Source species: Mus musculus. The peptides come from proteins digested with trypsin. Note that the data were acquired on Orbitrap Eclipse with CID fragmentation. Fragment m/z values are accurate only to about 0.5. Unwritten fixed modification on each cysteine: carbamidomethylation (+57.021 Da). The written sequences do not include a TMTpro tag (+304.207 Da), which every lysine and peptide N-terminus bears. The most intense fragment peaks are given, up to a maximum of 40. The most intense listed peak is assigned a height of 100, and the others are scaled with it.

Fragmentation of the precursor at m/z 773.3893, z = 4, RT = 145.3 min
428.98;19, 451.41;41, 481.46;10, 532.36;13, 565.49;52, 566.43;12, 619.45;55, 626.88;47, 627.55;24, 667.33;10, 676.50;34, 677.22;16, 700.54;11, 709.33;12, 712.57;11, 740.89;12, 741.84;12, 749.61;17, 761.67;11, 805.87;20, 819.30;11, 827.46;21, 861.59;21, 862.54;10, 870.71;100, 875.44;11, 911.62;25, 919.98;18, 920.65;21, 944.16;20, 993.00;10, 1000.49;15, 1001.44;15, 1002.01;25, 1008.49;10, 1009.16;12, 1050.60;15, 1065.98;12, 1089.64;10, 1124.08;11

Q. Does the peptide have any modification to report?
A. Nope.

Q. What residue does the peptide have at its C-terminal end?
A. Lysine, K.

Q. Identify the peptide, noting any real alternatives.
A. NLSPSASQYVEQMFETFDFNK (99%)

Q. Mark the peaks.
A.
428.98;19 [?], 451.41;41 [y1], 481.46;10 [?], 532.36;13 [b2], 565.49;52 [y2], 566.43;12 [y2 isotope], 619.45;55 [b3], 626.88;47 [b9^2+], 627.55;24 [?], 667.33;10 [?], 676.50;34 [b10^2+], 677.22;16 [?], 700.54;11 [?], 709.33;12 [?], 712.57;11 [y3], 740.89;12 [b11^2+], 741.84;12 [?], 749.61;17 [?], 761.67;11 [?], 805.87;20 [y10^2+], 819.30;11 [?], 827.46;21 [y4], 861.59;21 [b13-H2O^2+ or y11-H2O^2+], 862.54;10 [?], 870.71;100 [y11^2+ or b13^2+], 875.44;11 [?], 911.62;25 [?], 919.98;18 [y12^2+], 920.65;21 [?], 944.16;20 [b14^2+], 993.00;10 [?], 1000.49;15 [?], 1001.44;15 [?], 1002.01;25 [?], 1008.49;10 [b15^2+], 1009.16;12 [?], 1050.60;15 [?], 1065.98;12 [?], 1089.64;10 [b8], 1124.08;11 [?]

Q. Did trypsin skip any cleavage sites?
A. The peptide contains none.